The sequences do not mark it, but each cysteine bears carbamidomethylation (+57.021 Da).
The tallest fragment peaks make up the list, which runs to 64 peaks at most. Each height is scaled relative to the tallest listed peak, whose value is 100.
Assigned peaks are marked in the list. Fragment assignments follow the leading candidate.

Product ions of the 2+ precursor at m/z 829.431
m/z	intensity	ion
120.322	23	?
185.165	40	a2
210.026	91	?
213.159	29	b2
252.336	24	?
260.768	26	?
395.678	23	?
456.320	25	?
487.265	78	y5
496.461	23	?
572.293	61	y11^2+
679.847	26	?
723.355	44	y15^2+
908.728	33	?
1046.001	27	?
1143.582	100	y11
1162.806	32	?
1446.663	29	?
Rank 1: IVSSGAPQTSKDGPTGR 90%
Modifications: none; Cleavages seen: 3 of 16; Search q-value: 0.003; Precursor neutral mass: 1656.847 Da; Residues whose order the peaks leave open: I1-V2, S3-A6, P7-D12, G13-R17

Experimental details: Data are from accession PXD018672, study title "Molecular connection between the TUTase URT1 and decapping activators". Organism of origin: Arabidopsis thaliana. Cleavage enzyme: trypsin.